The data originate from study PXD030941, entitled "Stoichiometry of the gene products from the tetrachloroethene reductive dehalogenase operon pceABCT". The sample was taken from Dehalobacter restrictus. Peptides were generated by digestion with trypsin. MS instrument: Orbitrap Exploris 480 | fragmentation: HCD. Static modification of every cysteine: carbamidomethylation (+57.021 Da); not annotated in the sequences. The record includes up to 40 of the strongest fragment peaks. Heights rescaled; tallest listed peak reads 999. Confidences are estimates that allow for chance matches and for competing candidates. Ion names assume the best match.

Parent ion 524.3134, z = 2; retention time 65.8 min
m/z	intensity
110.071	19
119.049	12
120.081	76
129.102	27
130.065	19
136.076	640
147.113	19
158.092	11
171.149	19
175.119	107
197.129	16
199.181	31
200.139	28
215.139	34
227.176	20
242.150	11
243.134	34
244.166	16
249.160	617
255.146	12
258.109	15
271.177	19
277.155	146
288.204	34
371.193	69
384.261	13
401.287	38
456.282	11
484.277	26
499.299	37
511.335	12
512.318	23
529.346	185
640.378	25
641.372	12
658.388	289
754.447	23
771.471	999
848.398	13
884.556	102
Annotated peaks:
136.076 immonium Y
158.092 y1-NH3
175.119 y1
199.181 internal-IL-CO
215.139 internal-LE-CO
227.176 internal-IL
242.150 internal-QI
243.134 internal-LE
249.160 a2
258.109 internal-EQ
271.177 y2-NH3
277.155 b2
288.204 y2
371.193 internal-LEQ
384.261 y3-NH3
401.287 y3
484.277 internal-ILEQ
511.335 y4-H2O
512.318 y4-NH3
529.346 y4
640.378 y5-H2O
658.388 y5
754.447 y6-NH3
771.471 y6
884.556 y7
Proposed sequence: YILEQILR 99%
Formula: C49H82N12O13
Bond coverage: 7 of 7
Observed mass: 1046.612 Da
Order not fixed by the main ion series: none